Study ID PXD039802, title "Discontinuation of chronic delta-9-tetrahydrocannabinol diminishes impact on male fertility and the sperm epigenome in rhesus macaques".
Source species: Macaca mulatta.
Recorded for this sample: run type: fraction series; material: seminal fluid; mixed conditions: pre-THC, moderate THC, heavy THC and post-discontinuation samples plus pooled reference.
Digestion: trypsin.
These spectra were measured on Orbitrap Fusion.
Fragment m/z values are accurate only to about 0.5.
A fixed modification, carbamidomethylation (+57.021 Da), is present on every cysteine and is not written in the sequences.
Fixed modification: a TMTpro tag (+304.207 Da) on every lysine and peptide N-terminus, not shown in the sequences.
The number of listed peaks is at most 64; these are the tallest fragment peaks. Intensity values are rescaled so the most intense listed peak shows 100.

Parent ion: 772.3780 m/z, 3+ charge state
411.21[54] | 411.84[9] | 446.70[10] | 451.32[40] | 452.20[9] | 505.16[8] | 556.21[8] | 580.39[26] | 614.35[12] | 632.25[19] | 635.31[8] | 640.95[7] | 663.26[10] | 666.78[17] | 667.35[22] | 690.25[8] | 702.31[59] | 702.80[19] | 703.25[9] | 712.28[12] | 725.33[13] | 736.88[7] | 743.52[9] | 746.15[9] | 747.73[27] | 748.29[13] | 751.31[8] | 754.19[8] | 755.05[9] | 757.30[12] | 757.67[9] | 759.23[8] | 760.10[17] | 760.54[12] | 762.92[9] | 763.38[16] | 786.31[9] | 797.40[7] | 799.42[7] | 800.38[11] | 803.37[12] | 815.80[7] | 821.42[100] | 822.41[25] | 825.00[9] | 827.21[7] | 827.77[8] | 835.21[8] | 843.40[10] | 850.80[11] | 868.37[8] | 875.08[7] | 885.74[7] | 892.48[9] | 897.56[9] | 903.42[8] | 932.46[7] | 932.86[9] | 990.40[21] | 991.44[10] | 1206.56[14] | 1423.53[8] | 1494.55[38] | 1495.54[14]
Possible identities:
#1 FDEFFSEGCAPGSEK 99%
Modified residues: only the fixed ones; Monoisotopic mass: 2314.1073 Da; Cleavages seen: 11 of 14
Fragment ions:
411.21	y5 2+
446.70	y6 2+
451.32	y1
580.39	y2
632.25	b8 2+
663.26	y10 2+
667.35	y3
712.28	b9 2+
736.88	y11 2+
747.73	b10 2+
815.80	b12-H2O 2+
821.42	y5
822.41	y5 M+1
825.00	b12 2+
843.40	b4
868.37	b13 2+
875.08	y13 2+
892.48	y6
932.46	y14 2+
990.40	b5
991.44	b5 M+1
1206.56	b7
1423.53	b9
1494.55	b10
1495.54	b10 M+1